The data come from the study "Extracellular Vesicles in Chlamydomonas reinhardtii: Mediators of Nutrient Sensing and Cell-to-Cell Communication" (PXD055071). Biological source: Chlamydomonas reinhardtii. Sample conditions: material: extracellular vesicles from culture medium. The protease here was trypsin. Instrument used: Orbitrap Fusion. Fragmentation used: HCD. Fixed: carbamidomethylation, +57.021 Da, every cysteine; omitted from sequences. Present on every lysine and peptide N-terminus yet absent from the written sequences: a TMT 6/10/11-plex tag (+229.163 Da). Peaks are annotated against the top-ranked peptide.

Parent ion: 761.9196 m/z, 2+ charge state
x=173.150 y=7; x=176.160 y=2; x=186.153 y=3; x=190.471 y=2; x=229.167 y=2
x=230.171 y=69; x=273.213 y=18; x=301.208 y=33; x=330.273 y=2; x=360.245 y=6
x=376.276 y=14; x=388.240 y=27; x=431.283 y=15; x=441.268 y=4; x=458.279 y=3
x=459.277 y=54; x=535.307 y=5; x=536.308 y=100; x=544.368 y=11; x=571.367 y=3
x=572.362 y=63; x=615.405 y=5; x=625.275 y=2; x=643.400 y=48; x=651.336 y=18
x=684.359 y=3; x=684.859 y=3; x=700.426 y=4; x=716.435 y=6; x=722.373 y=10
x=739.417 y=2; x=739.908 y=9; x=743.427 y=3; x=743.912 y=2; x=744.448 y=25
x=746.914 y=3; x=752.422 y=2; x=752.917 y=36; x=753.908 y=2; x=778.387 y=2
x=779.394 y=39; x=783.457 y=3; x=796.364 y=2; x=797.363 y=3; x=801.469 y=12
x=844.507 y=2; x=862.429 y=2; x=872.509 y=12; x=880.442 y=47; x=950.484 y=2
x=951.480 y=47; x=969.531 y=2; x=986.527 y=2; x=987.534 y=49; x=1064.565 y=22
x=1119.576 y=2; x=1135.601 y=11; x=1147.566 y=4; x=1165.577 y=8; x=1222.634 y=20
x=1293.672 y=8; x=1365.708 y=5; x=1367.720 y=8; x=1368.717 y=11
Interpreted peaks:
mz,ion
376.276,y1 +K
536.308,y2 +C
651.336,y3 +D
722.373,y4 +A
779.394,y5 +G
880.442,y6 +T
951.480,y7 +A
1064.565,y8 +L
1135.601,y9 +A
1222.634,y10 +S
301.208,b1 +A
388.240,b2 +S
459.277,b3 +A
572.362,b4 +L
643.400,b5 +A
744.448,b6 +T
801.469,b7 +G
872.509,b8 +A
987.534,b9 +D
1147.566,b10 +C
862.429,y6-H2O
441.268,b3-H2O
783.457,b7-H2O
969.531,b9-H2O
273.213,a1
360.245,a2
431.283,a3
544.368,a4
615.405,a5
844.507,a8
1119.576,a10
752.917,p-H2O^2
230.171,tag ion
Peptide candidates: {"ASALATGADCK": 0.99}
Mods: only the fixed ones
Matched intensity: 87%
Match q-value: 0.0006
Specificity: one end was not made by the enzyme
Residues whose order the peaks leave open: none